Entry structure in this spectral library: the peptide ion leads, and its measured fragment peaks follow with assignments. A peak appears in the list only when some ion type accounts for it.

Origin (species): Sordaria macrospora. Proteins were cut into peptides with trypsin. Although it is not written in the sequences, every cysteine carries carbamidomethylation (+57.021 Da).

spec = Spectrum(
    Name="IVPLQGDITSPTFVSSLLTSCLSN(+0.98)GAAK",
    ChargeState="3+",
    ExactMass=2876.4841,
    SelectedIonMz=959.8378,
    m_z=np.array([197.126, 211.144, 213.159, 215.139, 218.150, 289.185, 301.116, 310.213, 316.164, 334.176, 339.204, 346.210, 423.297, 445.244, 461.236, 511.252, 532.274, 548.267, 551.354, 624.331, 661.349, 821.381, 836.488, 890.390, 908.414, 937.523, 991.461, 1006.548, 1009.460, 1024.579, 1104.528, 1122.547, 1204.640, 1222.657, 1235.617, 1322.646, 1369.726, 1391.657, 1409.680]),
    rel=np.array([1, 6, 8, 2, 12, 2, 1, 3, 3, 1, 17, 19, 1, 2, 12, 12, 2, 24, 3, 8, 12, 28, 10, 5, 55, 8, 4, 7, 100, 10, 4, 72, 12, 7, 12, 13, 7, 3, 12]),
    label=["int(VP)", "int(PL)", "b2", "int(IT)", "y2", "y3", "int(QGD)", "b3", "int(FVS-H2O)", "int(FVS)", "int(PLQ)", "y4", "b4", "int(PTFV)", "y5", "int(PLQGD)", "int(PTFVS)", "y6", "b5", "int(PLQGDI)", "y7", "y8", "b8", "y9-H2O", "y9", "b9", "y10-H2O", "b10-H2O", "y10", "b10", "y11-H2O", "y11", "b12-H2O", "b12", "y12", "y13", "b13", "y14-H2O", "y14"]
)
Conf.: near certain

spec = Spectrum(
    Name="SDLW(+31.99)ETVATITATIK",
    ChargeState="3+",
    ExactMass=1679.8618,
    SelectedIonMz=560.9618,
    m_z=np.array([129.102, 130.086, 145.097, 147.112, 155.081, 173.092, 173.128, 175.072, 187.144, 201.122, 203.067, 215.139, 229.116, 256.129, 260.197, 274.138, 316.149, 320.123, 330.108, 332.160, 348.119, 361.245, 387.223, 400.744, 414.274, 431.153, 432.281, 449.166, 450.275, 461.201, 515.313, 533.330, 534.217, 576.229, 645.253, 646.413, 663.256, 736.319, 746.295, 747.462, 764.311, 800.486, 818.498, 845.363, 863.368, 899.546, 916.408, 1000.609, 1017.459, 1129.648]),
    rel=np.array([13, 6, 10, 19, 3, 12, 7, 12, 27, 11, 18, 11, 5, 12, 12, 11, 7, 2, 2, 13, 14, 18, 10, 2, 3, 14, 26, 5, 2, 6, 4, 100, 10, 3, 4, 55, 16, 3, 29, 65, 23, 44, 59, 20, 4, 15, 4, 8, 4, 6]),
    label=["y1-H2O", "y1-NH3", "int(AT-CO)", "y1", "int(AT-H2O)", "int(AT)", "int(TV-CO)", "a2", "int(TI-CO)", "int(TV)", "b2", "int(TI)", "int(DL)", "int(TAT-H2O)", "y2", "int(TAT)", "b3", "int(W(+31.99)E-CO)", "int(W(+31.99)E-H2O)", "int(LW(+31.99))", "int(W(+31.99)E)", "y3", "int(ATIT)", "y8-H2O++", "y4-H2O", "int(W(+31.99)ET-H2O)", "y4", "int(W(+31.99)ET)", "y9-H2O++", "int(LW(+31.99)E)", "y5-H2O", "y5", "b4", "int(DLW(+31.99)E)", "b5-H2O", "y6", "b5", "a6", "b6-H2O", "y7", "b6", "y8-H2O", "y8", "b7-H2O", "b7", "y9-H2O", "b8-H2O", "y10-H2O", "b9-H2O", "y11-H2O"]
)
Conf.: very likely

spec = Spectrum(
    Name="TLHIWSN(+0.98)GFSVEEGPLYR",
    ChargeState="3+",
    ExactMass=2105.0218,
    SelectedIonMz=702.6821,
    m_z=np.array([155.081, 158.093, 159.113, 175.119, 187.108, 187.144, 201.123, 217.097, 223.156, 229.118, 235.108, 241.082, 251.150, 259.094, 274.663, 292.130, 303.174, 317.175, 321.155, 334.184, 338.181, 352.198, 389.147, 437.289, 451.264, 465.282, 531.288, 548.320, 572.777, 588.313, 605.341, 651.361, 720.383, 734.385, 738.394, 845.412, 853.418, 863.426, 892.426, 910.437, 962.492, 1029.511, 1031.514, 1040.492, 1049.527, 1057.514, 1126.532, 1144.541, 1226.592]),
    rel=np.array([2, 1, 11, 15, 6, 5, 6, 5, 3, 7, 1, 5, 4, 4, 5, 1, 2, 6, 4, 2, 16, 33, 1, 2, 5, 30, 2, 34, 1, 3, 88, 13, 2, 61, 9, 18, 6, 100, 8, 10, 25, 2, 1, 2, 17, 13, 37, 12, 4]),
    label=["int(GP)", "y1-NH3", "int(SV-CO)", "y1", "int(SV)", "a2", "int(VE-CO)", "int(FS-H2O)", "int(LH-CO)", "int(VE)", "int(FS)", "int(EE-H2O)", "int(LH)", "int(EE)", "y4++", "int(GFS)", "y5++", "b5-H2O++", "y2-NH3", "b3-H2O", "y2", "b3", "int(WSN(+0.98))", "a4", "y3", "b4", "y4-NH3", "y4", "b10++", "y5-NH3", "y5", "b5", "b6-H2O", "y6", "b6", "y7-H2O", "b7", "y7", "b8-H2O", "b8", "y8", "a9", "y9-H2O", "b9-NH3", "y9", "b9", "b10-H2O", "b10", "b11-NH3"]
)
Conf.: near certain

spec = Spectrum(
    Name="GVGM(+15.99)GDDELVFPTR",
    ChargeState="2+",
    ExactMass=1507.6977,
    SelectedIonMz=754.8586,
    m_z=np.array([120.082, 129.102, 157.097, 175.119, 205.064, 214.119, 262.086, 276.167, 297.154, 354.176, 356.192, 361.153, 373.219, 377.114, 435.118, 515.195, 520.288, 619.357, 732.443, 861.482, 976.515, 1130.541, 1148.562]),
    rel=np.array([4, 29, 10, 17, 13, 19, 2, 2, 2, 2, 3, 3, 95, 2, 2, 1, 100, 36, 22, 15, 11, 3, 23]),
    label=["imm(F)", "a2", "b2", "y1", "int(GM(+15.99))", "b3", "int(GM(+15.99)G)", "y2", "b4-CH4SO", "b5-CH4SO", "y3-NH3", "b4", "y3", "int(GM(+15.99)GD)", "int(M(+15.99)GDD)", "b6-H2O", "y4", "y5", "y6", "y7", "y8", "y10-H2O", "y10"]
)
Conf.: near certain

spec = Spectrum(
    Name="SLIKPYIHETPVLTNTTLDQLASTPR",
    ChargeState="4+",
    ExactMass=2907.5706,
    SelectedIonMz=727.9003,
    m_z=np.array([201.123, 215.140, 216.098, 229.118, 242.186, 244.093, 255.145, 272.172, 310.214, 314.208, 330.167, 357.176, 373.220, 442.239, 460.252, 502.305, 513.271, 531.288, 644.374, 741.359, 755.405, 772.430, 815.500, 869.452, 870.436, 887.454, 895.484, 904.498, 952.560, 1000.542, 1081.611, 1101.598, 1182.646, 1202.634, 1279.700, 1350.778, 1378.760, 1491.857, 1574.889, 1592.904, 1688.934, 1706.948, 1789.978, 1891.034, 2005.122, 2137.153, 2248.194]),
    rel=np.array([16, 5, 7, 4, 7, 9, 11, 21, 3, 8, 3, 8, 12, 2, 41, 2, 4, 100, 42, 6, 14, 32, 7, 5, 11, 66, 2, 3, 13, 35, 16, 7, 35, 3, 8, 7, 39, 36, 22, 10, 7, 15, 8, 59, 4, 11, 3]),
    label=["b2", "int(LT)", "int(TN)", "int(LD)", "int(IK)", "int(DQ)", "y2-NH3", "y2", "int(PVL)", "b3", "int(TLD)", "int(LDQ)", "y3", "y4-H2O", "y4", "int(IKPY)", "y5-H2O", "y5", "y6", "int(PYIHET)", "y7-NH3", "y7", "b7", "y8-H2O", "y8-NH3", "y8", "b16-H2O++", "b16++", "b8", "y9", "b9", "y10", "b10", "y11", "b11", "a12", "b12", "b13", "b14-H2O", "b14", "b15-H2O", "b15", "b16-H2O", "b17-H2O", "b18-NH3", "b19", "b20-NH3"]
)
Conf.: near certain